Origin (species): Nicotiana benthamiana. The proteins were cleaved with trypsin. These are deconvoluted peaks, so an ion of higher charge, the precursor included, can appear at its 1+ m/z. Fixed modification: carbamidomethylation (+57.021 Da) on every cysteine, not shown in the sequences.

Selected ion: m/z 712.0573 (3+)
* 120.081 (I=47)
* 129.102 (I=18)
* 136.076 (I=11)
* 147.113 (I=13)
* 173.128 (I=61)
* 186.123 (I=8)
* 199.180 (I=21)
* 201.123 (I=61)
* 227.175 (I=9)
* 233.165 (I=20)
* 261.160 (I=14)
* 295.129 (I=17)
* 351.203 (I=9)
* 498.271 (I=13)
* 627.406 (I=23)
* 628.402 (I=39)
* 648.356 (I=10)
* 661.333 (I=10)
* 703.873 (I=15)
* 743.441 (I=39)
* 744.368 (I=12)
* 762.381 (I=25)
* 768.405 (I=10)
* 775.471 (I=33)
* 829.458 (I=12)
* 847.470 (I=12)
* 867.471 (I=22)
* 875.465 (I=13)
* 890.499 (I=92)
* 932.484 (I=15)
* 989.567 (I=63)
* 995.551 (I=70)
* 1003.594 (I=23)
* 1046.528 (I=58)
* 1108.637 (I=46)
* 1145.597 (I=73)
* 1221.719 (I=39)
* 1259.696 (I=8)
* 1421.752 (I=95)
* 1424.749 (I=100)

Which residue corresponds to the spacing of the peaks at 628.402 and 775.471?
The gap comes to 147.069. The residue that fits is phenylalanine (F), residue mass 147.068.

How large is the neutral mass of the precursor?
With 1.00728 as the proton mass, (m/z − 1.00728) × 3 = 2133.150 Da.

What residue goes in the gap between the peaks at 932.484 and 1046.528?
The observed gap, 114.044, agrees with the residue mass of asparagine (N), 114.043.

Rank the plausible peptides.
KGQTVM(ox)TIGNVVDFPSAIIK
Confidence: 99%

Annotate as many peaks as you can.
120.081: F immonium, 129.102: y1-H2O, 147.113: y1, 186.123: b2, 628.402: y6, 661.333: b6, 744.368: b7-H2O, 762.381: b7, 775.471: y7, 847.470: a8, 875.465: b8, 890.499: y8, 932.484: b9, 989.567: y9, 1046.528: b10, 1145.597: b11, 1259.696: y12

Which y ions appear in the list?
y1, y6, y7, y8, y9 and y12.

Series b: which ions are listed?
b2, b6, b7, b8, b9, b10 and b11.

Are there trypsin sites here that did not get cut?
The enzyme failed to cut after K1, giving a count of 1.

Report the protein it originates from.
Zinc finger CCCH domain-containing protein 17-like (LOC104239017, A0A1U7XY26, Nicotiana sylvestris), residues 591 to 610; number of other genes with the same peptide: 1.